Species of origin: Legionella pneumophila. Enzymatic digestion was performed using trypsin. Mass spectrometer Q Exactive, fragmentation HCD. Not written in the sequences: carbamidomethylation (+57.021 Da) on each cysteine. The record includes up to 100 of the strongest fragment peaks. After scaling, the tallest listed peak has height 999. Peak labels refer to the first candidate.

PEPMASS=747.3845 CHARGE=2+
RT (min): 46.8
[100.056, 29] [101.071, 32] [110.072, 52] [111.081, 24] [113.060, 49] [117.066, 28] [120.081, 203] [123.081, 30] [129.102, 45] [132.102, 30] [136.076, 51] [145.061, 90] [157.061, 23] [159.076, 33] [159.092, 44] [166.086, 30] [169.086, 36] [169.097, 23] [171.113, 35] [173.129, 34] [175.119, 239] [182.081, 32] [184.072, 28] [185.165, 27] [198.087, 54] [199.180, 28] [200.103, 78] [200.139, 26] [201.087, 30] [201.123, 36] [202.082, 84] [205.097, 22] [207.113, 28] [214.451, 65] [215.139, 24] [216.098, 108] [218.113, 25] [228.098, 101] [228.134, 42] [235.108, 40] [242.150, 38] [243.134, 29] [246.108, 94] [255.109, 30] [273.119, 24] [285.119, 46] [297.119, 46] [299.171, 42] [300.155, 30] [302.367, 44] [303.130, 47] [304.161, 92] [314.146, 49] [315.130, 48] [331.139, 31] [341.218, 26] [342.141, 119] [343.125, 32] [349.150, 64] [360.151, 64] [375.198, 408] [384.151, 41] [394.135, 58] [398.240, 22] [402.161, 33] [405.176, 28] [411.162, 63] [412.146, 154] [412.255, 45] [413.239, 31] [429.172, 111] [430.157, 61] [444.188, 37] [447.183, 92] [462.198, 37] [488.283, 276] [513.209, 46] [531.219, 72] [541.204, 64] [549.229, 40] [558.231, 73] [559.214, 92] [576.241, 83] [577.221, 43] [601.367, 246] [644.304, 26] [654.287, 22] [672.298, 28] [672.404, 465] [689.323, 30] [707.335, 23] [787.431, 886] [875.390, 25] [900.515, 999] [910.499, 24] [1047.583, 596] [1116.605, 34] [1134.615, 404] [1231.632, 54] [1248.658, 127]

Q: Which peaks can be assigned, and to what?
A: y1 (175.119); y2 (304.161); y3 (375.198); y4 (488.283); y5 (601.367); y6 (672.404); y7 (787.431); y8 (900.515); y9 (1047.583); y10 (1134.615); y11 (1248.658); b2 (145.061); b3 (246.108); b4 (360.151); b5 (447.183); b7 (707.335); y10-H2O (1116.605); y11-NH3 (1231.632); b3-H2O (228.098); b4-H2O (342.141); b4-NH3 (343.125); b5-H2O (429.172); b5-NH3 (430.157); b6-H2O (576.241); b6-NH3 (577.221); b7-H2O (689.323); b9-H2O (875.390); a2 (117.066); a3 (218.113); internal GT (159.076); internal NS-H2O (184.072); internal TN-H2O (198.087); internal AE (201.087); internal NS (202.082); internal SF-CO (207.113); internal TN (216.098); internal SF (235.108); internal GTN-H2O (255.109); internal GTN (273.119); internal TNS-H2O (285.119); internal LDA (300.155); internal TNS (303.130); internal NSF-H2O (331.139); internal NSF (349.150); internal LDAL (413.239); imm(F) (120.081)

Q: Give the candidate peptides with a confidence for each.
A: SGTNSFLDALIAER
Match probability: 99%

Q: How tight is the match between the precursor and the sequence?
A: We calculate m/z 747.3834, so the error is +1.5 ppm.

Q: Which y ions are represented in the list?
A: y1, y2, y3, y4, y5, y6, y7, y8, y9, y10 and y11.

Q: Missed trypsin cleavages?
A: It has none.